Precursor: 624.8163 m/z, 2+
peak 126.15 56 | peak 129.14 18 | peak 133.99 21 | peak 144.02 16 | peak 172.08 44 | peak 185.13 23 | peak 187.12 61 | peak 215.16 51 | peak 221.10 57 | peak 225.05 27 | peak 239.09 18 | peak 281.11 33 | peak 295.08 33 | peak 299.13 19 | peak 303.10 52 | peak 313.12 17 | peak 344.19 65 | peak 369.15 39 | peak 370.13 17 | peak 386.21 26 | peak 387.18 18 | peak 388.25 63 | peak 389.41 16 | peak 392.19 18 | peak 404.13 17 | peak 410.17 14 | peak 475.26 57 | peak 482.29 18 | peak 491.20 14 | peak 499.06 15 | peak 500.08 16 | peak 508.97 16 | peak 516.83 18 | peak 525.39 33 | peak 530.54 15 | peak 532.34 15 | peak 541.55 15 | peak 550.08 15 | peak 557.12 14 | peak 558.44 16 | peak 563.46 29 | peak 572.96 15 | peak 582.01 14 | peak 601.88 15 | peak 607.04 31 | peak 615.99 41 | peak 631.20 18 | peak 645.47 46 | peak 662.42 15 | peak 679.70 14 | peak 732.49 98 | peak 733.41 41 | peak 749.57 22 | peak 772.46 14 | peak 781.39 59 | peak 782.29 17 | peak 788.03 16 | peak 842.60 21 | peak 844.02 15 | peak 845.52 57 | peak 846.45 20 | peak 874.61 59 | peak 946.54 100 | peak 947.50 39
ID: NGMTLSGLSPSGK - high
Modifications: none
Error: +0.0 ppm
Source protein: CTP synthase (pyrG, B8I598)
Position in protein: 476-488
Organism: Ruminiclostridium cellulolyticum
Measured neutral mass: 1247.618 Da
Peak identities: {"y1-H2O": 129.14, "a2": 144.02, "b2": 172.08, "b3": 303.10, "b4-H2O": 386.21, "y4": 388.25, "y4 13C": 389.41, "b4": 404.13, "y5": 475.26, "parent-H2O++": 615.99, "y7": 645.47, "y8": 732.49, "y8 13C": 733.41, "y9": 845.52, "y9 13C": 846.45, "y10": 946.54, "y10 13C": 947.50}

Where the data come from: Sample conditions: organism: Ruminiclostridium cellulolyticum + Desulfovibrio vulgaris + Methanospirillum hungatei + Methanosaeta concilii; strain: H10 + Hildenborough + JF-1 + GP6; material: cells (quad-culture cell pellet); medium: modified VM medium with 10 g/L cellulose. Digest: trypsin. Measured on LTQ Orbitrap Elite (HCD). Fragment m/z values are accurate only to about 0.5.